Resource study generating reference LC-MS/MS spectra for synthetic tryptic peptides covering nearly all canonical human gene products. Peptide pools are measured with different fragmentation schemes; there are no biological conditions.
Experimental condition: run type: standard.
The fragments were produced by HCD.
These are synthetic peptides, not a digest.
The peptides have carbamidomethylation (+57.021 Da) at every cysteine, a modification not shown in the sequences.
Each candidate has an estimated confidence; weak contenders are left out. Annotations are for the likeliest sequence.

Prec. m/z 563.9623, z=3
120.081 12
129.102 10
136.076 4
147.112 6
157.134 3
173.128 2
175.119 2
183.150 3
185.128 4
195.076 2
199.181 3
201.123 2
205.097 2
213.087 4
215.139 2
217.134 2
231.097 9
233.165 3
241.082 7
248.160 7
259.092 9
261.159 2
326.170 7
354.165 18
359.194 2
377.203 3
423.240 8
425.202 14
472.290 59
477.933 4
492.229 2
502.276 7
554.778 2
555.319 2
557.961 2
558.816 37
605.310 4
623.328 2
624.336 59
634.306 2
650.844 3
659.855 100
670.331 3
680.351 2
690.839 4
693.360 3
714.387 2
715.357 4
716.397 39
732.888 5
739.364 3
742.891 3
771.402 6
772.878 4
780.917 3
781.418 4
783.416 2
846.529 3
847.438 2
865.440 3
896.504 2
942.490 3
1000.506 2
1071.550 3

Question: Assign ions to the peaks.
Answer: 147.112 [y1 +K]; 248.160 [y2 +T]; 377.203 [y3 +E]; 492.229 [y4 +D]; 605.310 [y5 +L]; 847.438 [y7 +LE]; 502.276 [y8++ +R]; 558.816 [y9++ +L]; 624.336 [y10++ +M]; 659.855 [y11++ +A]; 716.397 [y12++ +I]; 477.933 [y12+++]; 780.917 [y13++ +E]; 259.092 [b2 +EE]; 129.102 [y1-H2O]; 359.194 [y3-H2O]; 650.844 [y11-H2O++]; 241.082 [b2-H2O]; 354.165 [b3-H2O]; 425.202 [b4-H2O]; 231.097 [a2]; 557.961 [p-H2O+++]; 157.134 [IA-CO internal]; 185.128 [IA internal]; 781.418 [y13++ 13C]

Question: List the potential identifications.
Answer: EEIAMLRLELDETK (99%)